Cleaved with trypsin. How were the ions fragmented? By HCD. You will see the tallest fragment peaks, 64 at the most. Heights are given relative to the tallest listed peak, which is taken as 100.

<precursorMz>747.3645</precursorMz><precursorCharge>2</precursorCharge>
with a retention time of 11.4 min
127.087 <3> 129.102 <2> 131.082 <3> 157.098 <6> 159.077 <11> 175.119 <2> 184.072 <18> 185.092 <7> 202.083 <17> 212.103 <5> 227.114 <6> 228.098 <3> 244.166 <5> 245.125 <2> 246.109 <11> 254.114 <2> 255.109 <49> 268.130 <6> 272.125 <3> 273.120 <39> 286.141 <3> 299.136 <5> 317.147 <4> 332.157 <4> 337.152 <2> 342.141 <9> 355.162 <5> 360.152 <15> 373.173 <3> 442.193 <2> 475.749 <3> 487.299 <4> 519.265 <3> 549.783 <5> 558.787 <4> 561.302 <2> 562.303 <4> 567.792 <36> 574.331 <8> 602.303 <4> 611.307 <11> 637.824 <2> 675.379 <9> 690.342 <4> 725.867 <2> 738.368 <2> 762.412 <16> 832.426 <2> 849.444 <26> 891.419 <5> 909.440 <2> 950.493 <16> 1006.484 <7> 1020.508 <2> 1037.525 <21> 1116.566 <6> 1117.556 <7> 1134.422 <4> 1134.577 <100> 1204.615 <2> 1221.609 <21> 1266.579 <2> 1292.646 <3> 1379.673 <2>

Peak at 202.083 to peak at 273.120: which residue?
Gap of 71.037 observed, consistent with residue mass 71.037 for alanine (A).

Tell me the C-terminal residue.
Lysine (K)

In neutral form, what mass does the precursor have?
1492.714 Da, which is the difference m/z − 1.00728 multiplied by 2.

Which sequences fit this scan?
(carb)-ASASPSTSSTSSRPK
Confidence in the match: 0.99
Runners-up: none in contention

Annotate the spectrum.
y(2) 244.166 | y(4) 487.299 | y(5) 574.331 | y(6) 675.379 | y(7) 762.412 | y(8) 849.444 | y(9) 950.493 | y(9)++ 475.749 | y(10) 1037.525 | y(10)++ 519.265 | y(11) 1134.577 | y(11)++ 567.792 | y(12) 1221.609 | y(12)++ 611.307 | y(13) 1292.646 | y(14) 1379.673 | y(14)++ 690.342 | b(2) 202.083 | b(3) 273.120 | b(4) 360.152 | y(1)-H2O 129.102 | y(11)-H2O 1116.566 | y(11)-NH3 1117.556 | y(11)-H2O++ 558.787 | y(12)-H2O++ 602.303 | y(13)-H2O++ 637.824 | b(2)-H2O 184.072 | b(3)-H2O 255.109 | b(4)-H2O 342.141 | a(3) 245.125 | a(4) 332.157 | int(SA-CO) 131.082 | int(SP-CO) 157.098 | int(SA) 159.077 | int(SP) 185.092 | int(SAS-H2O) 228.098 | int(SAS) 246.109 | int(SPS-H2O) 254.114 | int(PST-H2O) 268.130 | int(SPS) 272.125 | int(PST) 286.141 | int(SPST) 373.173

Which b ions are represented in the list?
b2, b3 and b4.